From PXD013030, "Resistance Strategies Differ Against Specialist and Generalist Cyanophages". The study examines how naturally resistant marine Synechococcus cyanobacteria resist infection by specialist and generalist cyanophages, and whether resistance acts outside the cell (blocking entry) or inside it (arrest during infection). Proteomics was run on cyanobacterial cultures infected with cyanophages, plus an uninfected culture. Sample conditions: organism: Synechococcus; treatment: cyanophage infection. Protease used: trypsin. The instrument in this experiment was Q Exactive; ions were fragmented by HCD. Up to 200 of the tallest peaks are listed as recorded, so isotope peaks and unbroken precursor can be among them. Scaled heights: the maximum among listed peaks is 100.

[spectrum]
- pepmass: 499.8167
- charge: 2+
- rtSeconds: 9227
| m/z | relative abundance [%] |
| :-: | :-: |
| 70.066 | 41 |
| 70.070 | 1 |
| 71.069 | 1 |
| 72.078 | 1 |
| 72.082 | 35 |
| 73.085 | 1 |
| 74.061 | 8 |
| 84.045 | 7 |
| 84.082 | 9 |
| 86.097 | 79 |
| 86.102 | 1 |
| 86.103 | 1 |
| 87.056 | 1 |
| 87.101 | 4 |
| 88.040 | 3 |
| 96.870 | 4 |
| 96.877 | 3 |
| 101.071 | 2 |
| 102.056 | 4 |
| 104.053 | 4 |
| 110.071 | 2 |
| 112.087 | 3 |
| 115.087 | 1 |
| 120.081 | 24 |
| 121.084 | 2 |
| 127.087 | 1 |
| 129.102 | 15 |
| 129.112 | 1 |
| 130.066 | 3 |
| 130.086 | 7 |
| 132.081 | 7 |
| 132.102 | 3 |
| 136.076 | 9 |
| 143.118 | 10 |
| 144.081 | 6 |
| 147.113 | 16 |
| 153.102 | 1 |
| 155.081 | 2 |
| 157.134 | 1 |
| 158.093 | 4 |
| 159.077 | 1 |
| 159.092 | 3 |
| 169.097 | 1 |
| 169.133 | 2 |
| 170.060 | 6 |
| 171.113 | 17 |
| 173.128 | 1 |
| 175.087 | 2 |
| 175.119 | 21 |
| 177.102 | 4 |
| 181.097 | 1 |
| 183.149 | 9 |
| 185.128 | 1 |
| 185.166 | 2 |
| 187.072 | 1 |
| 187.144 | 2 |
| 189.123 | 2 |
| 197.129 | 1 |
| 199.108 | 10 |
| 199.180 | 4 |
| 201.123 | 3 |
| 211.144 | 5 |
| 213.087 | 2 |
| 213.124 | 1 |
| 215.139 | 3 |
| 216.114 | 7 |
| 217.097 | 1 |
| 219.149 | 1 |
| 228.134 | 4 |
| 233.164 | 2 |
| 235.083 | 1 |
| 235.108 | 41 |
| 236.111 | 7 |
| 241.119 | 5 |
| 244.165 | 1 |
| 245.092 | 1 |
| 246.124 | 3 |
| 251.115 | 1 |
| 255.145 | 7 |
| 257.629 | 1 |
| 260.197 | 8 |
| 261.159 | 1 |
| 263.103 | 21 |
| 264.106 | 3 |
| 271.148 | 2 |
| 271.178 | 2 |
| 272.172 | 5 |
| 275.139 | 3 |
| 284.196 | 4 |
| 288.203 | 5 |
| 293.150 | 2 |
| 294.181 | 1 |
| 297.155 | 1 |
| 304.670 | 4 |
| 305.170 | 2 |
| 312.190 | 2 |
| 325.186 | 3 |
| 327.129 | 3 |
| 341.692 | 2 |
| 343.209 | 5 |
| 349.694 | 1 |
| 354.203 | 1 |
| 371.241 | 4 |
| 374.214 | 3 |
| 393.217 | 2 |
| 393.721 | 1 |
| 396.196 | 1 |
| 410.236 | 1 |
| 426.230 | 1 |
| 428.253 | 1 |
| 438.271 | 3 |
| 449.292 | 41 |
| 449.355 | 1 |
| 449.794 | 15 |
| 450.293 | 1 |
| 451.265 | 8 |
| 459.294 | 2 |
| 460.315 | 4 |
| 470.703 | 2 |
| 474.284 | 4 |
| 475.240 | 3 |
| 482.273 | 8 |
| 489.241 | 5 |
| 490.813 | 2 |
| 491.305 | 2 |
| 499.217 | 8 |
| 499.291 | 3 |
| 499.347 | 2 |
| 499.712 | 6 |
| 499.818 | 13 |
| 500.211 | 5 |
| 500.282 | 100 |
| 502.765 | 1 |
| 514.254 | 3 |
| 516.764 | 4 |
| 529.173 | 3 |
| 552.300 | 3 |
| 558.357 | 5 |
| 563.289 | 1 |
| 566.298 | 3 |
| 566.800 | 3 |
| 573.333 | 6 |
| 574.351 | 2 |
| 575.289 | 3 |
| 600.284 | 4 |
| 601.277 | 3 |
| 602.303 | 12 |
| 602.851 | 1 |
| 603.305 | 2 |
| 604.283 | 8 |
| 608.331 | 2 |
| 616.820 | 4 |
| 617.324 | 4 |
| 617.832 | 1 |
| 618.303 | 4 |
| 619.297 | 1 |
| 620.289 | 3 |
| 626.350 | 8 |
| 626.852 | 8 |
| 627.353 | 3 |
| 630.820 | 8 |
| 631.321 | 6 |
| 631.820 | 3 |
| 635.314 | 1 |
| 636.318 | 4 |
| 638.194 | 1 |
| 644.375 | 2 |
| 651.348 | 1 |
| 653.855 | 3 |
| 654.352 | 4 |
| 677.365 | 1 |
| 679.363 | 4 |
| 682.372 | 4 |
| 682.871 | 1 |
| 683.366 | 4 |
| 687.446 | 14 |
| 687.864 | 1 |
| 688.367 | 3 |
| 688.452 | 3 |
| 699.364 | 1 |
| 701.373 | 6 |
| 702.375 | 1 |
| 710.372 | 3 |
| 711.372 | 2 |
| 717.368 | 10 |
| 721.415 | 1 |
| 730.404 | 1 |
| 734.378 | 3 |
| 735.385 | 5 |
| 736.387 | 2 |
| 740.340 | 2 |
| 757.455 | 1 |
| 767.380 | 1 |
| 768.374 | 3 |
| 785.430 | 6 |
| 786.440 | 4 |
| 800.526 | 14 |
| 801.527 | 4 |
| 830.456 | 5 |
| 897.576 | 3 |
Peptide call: TPLNISILK
Confidence in the match: confident, 99%
Formula: C46H83N11O13 | Theoretical neutral mass: 997.6172 Da | Precursor mass error: +1.7 ppm | Matched intensity: 32% | Bond coverage: 8 of 8 | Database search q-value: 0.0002 | Neutral mass: 997.619 Da
Labelled peaks:
147.113: y1
260.197: y2
460.315: y4
687.446: y6
800.526: y7
897.576: y8
449.292: y8(2+)
199.108: b2
312.190: b3
426.230: b4
626.350: b6
129.102: y1-H2O
130.086: y1-NH3
181.097: b2-H2O
294.181: b3-H2O
74.061: a1
171.113: a2
284.196: a3
490.813: parent-H2O(2+)
491.305: parent-NH3(2+)
499.818: parent(2+)
325.186: PLN internal
428.253: LNIS internal
438.271: PLNI internal
70.066: imm(P)
84.082: imm(K-NH3)
86.097: imm(L/I)
87.056: imm(N)
71.069: imm(P) iso1
449.794: y8(2+) iso1
450.293: y8(2+) iso2
627.353: b6 iso1
688.452: y6 iso1
801.527: y7 iso1